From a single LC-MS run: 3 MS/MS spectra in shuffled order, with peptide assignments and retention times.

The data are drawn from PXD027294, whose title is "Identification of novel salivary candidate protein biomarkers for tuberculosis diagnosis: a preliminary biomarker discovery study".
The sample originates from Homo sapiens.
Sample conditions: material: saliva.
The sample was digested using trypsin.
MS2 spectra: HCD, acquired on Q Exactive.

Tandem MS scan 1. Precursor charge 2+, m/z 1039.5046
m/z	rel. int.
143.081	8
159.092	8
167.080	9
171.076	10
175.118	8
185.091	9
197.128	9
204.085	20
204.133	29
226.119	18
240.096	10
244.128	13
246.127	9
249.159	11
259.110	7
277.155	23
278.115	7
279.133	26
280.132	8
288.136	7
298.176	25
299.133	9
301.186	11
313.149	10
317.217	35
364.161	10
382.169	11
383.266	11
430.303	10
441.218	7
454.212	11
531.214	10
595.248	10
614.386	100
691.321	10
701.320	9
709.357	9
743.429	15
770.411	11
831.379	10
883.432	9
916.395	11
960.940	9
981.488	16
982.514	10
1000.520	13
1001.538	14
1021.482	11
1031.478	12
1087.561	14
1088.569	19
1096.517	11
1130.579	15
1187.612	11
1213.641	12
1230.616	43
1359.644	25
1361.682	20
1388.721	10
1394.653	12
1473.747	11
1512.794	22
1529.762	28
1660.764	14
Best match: AATSSMGLETEEQEPSIIGK [confident]
Ions assigned: y6 614.39; y11 1230.62; y3 317.22; y2 204.13; y14 1529.76; internal-PSI 298.18; b3-H2O 226.12; y7 743.43; b3 244.13; y9 1000.52; y4 430.30; b4-H2O 313.15; y9-H2O 982.51; b8-H2O 701.32; b2 143.08
RT: 52.8 min

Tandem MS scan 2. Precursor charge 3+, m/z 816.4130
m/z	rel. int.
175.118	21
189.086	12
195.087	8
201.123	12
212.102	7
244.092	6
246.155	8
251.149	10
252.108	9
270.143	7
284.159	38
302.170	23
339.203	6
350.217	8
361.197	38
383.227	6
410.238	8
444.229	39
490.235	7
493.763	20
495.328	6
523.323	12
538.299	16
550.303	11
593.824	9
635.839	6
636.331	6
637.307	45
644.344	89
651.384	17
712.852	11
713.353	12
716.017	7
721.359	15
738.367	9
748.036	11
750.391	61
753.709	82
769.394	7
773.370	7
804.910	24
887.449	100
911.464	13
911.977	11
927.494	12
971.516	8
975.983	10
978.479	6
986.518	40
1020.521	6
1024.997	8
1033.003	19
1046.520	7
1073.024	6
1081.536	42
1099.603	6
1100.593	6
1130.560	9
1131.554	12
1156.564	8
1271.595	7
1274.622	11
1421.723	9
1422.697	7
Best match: QYSPNTQQGRTSIVHLFEWR [confident]
Ions assigned: y6 887.45; y10^2 644.34; y5 750.39; y4 637.31; y7 986.52; y6^2 444.23; y2 361.20; internal-TSI-H2O 284.16; internal-TSI 302.17; y1 175.12; y7^2 493.76; internal-TS 189.09; internal-SI 201.12; y8^2 550.30; internal-HL 251.15; y9^2 593.82; internal-IVH 350.22; y3 490.24; internal-PN 212.10; y8 1099.60
RT: 65.6 min

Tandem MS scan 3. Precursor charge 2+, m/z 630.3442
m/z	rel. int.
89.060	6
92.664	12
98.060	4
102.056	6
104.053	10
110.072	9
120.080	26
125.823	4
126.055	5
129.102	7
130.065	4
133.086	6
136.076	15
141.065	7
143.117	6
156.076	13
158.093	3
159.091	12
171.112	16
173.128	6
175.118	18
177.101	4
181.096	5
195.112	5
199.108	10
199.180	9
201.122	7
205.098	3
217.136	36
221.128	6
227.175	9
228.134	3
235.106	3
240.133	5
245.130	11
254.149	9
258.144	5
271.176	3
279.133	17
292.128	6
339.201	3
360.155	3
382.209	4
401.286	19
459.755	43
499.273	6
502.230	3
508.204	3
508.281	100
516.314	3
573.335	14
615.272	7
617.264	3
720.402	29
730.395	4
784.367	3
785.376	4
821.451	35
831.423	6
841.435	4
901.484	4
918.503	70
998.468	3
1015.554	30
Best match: MLPPTFGDLLR [confident]
Ions assigned: y9^2 508.28; y8 918.50; y8^2 459.76; a2 217.14; y7 821.45; y9 1015.55; y6 720.40; imm(F) 120.08; y3 401.29; y1 175.12; internal-PT-CO 171.11; y5 573.34; b2 245.13; internal-PT 199.11; imm(M) 104.05; internal-LL 227.18; internal-LL-CO 199.18; internal-PPTFGD 615.27; y9-H2O^2 499.27; internal-PP 195.11; internal-PT-H2O 181.10; y8-NH3 901.48; internal-FG-CO 177.10; internal-FG 205.10; y4 516.31; y2-NH3 271.18; y1-NH3 158.09
RT: 72.4 min